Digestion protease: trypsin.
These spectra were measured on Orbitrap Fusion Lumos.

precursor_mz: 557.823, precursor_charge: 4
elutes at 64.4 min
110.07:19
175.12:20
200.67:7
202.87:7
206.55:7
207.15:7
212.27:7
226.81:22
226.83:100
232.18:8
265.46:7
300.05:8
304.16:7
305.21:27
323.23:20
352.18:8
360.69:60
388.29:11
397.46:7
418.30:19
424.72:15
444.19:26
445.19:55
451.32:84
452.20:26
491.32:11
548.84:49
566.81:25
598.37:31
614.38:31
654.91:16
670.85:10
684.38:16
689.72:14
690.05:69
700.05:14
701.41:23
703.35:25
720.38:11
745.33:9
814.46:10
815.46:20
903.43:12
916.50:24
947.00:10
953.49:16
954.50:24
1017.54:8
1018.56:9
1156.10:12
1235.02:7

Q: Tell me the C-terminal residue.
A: Arginine, symbol R.

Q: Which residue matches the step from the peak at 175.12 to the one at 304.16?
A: A gap of 129.04 fits glutamate (E), residue mass 129.04.

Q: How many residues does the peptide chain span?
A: The peptide is 13 residues long.

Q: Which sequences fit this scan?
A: (tmtpro)-LMK(tmtpro)DVIAEPYRER (confident)

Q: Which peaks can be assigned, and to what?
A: 175.12 (y1), 304.16 (y2), 305.21 (tag ion), 352.18 (y5-NH3^2), 360.69 (y5^2), 418.30 (b1), 491.32 (b3^2), 548.84 (b4^2), 566.81 (y9^2), 598.37 (b5^2), 654.91 (b6^2), 703.35 (y5-NH3), 720.38 (y5), 903.43 (y7-NH3)

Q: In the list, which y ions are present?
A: y1, y2, y5 and y9.